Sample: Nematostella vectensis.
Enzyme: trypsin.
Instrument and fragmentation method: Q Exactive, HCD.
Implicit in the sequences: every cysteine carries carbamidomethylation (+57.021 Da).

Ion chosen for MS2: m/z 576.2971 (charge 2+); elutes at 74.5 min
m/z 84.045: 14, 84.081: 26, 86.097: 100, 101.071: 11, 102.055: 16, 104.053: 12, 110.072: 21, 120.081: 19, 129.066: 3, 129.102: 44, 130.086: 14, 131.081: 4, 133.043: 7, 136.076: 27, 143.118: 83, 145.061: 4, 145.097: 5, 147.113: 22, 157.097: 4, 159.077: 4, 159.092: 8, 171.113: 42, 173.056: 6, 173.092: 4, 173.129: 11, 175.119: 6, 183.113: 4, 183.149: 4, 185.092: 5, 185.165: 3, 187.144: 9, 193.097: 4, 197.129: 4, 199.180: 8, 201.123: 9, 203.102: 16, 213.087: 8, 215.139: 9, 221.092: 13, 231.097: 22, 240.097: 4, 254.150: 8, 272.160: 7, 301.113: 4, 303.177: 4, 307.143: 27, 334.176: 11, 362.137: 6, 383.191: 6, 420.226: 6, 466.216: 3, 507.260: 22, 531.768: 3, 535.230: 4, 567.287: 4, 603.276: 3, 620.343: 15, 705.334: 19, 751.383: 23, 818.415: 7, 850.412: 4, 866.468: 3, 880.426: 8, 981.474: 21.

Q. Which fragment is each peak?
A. 147.11 y1; 307.14 y2; 420.23 y3; 507.26 y4; 620.34 y5; 751.38 y6; 880.43 y7; 981.47 y8; 171.11 b2; 272.16 b3; 129.10 y1-H2O; 130.09 y1-NH3; 531.77 y9-H2O++; 254.15 b3-H2O; 383.19 b4-H2O; 143.12 a2; 567.29 p-H2O++; 173.13 int(VT-CO); 183.11 int(VT-H2O); 201.12 int(VT); 203.10 int(TE-CO); 213.09 int(TE-H2O); 231.10 int(TE); 362.14 int(TEM); 84.05 imm. E-H2O; 84.08 imm. K-NH3; 86.10 imm. L/I; 102.06 imm. E; 104.05 imm. M; 133.04 imm. C(cam)

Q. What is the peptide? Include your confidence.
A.
#1 AVTEMLSICK, confident